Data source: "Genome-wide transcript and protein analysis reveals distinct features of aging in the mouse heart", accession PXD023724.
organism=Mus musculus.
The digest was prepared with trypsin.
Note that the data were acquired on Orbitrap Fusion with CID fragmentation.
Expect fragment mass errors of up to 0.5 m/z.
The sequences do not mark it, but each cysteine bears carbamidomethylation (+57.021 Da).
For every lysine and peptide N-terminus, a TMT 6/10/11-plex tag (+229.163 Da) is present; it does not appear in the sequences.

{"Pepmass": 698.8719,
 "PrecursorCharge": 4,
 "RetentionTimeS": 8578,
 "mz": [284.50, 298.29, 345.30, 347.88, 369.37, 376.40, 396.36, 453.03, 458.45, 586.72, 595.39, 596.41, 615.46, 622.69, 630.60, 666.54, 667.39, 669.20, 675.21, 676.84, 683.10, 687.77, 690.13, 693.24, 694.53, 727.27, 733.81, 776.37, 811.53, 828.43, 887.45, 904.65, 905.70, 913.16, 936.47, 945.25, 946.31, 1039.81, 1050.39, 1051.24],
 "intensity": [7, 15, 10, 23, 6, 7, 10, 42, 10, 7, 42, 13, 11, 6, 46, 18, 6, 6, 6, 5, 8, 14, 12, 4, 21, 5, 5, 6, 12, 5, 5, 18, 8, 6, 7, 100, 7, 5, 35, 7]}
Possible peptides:
1. DLHVPIPAVAEM[Oxidation]NPNVNVFVPPR, carrying a sodium ion in place of a proton (+21.982 Da) at an undetermined site	85%
Protein match: Immunoglobulin heavy constant mu (Ighm, P01872); Location: 98-120; Organism: Mus musculus
Marked peaks:
369.37	y3 +PPR
615.46	y5 +FV
945.25	y17^2+
1050.39	y19^2+ +PI
345.30	b1 +D
458.45	b2 +L
595.39	b3 +H
298.29	b3^2+
694.53	b4 +V
347.88	b4^2+
396.36	b5^2+ +P
904.65	b6 +I
453.03	b6^2+
666.54	a4
811.53	y14^2+ or y7-NH3
596.41	b3 13C
905.70	b6 13C